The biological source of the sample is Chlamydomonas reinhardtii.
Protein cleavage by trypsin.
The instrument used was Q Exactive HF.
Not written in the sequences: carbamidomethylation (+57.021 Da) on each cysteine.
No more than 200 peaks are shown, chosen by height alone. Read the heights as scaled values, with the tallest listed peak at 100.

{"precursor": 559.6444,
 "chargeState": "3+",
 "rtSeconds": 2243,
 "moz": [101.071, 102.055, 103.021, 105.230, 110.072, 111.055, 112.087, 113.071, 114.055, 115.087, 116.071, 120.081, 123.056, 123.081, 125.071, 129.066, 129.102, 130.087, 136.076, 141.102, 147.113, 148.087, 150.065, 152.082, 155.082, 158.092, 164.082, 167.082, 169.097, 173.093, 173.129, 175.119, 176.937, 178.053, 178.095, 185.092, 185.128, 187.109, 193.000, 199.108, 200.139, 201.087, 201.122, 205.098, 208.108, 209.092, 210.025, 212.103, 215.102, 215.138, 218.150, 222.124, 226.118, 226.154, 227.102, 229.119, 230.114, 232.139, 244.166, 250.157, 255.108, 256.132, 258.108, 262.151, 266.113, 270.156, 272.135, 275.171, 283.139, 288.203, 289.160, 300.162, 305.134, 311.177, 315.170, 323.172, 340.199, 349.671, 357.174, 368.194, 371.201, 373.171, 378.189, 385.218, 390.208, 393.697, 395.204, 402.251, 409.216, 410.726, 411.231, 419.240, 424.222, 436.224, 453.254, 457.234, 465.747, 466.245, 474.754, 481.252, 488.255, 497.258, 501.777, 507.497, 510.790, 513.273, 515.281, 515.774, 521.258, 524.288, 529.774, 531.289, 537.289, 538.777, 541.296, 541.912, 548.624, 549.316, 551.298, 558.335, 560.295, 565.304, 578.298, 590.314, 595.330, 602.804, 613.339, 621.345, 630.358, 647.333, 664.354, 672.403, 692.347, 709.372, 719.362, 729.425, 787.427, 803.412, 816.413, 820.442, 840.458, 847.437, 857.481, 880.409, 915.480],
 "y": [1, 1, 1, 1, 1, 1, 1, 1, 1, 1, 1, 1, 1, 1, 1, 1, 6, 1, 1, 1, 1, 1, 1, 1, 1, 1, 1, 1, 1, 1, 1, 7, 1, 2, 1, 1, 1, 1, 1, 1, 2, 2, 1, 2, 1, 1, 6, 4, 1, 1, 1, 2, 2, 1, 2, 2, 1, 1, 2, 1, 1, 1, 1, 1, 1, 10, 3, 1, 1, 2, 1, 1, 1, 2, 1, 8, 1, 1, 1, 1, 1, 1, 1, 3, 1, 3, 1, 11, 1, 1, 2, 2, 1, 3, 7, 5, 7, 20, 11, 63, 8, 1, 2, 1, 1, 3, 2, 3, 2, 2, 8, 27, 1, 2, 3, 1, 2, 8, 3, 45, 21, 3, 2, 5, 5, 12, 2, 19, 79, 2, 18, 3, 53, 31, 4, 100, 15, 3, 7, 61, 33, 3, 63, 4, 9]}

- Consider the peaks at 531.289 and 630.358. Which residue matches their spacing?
  The gap equals 99.069 and corresponds to valine (V), which has a residue mass of 99.068.

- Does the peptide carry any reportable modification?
  Modified: yes (acetylation on the N-terminus).

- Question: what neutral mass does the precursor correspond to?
  It is 1675.911 Da, since (m/z − 1.00728) × 3 gives that value.

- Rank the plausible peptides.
  [Acetyl]-ARPNPNKQVVELNR
ID confidence: 0.99
Not ruled out: n/a

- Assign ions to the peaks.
  m/z 101.071: immonium Q
m/z 102.055: immonium E
m/z 112.087: immonium R-NH3
m/z 114.055: b1
m/z 158.092: y1-NH3
m/z 175.119: y1
m/z 201.122: int. VE-CO
m/z 212.103: int. PN
m/z 229.119: int. VE
m/z 270.156: b2
m/z 272.135: y2-NH3
m/z 289.160: y2
m/z 340.199: int. PNK
m/z 357.174: int. ELN
m/z 371.201: int. NKQ
m/z 385.218: y3-NH3
m/z 410.726: b7++
m/z 453.254: a4
m/z 465.747: b8-H2O++
m/z 466.245: b8-NH3++
m/z 474.754: b8++
m/z 481.252: b4
m/z 513.273: y4-H2O
m/z 515.281: b9-H2O++
m/z 515.774: b9-NH3++
m/z 524.288: b9++
m/z 531.289: y4
m/z 565.304: b10-NH3++
m/z 578.298: b5
m/z 630.358: y5
m/z 664.354: a6
m/z 692.347: b6
m/z 729.425: y6
m/z 803.412: b7-NH3
m/z 820.442: b7
m/z 840.458: y7-NH3
m/z 857.481: y7
Probably mixed in: VIRHDPEQTAGITPETAEAAK (4+), giving y1 147.113, y2 218.150, y6 590.314, b5 621.345, y7 719.362, y8 816.413, b7 847.437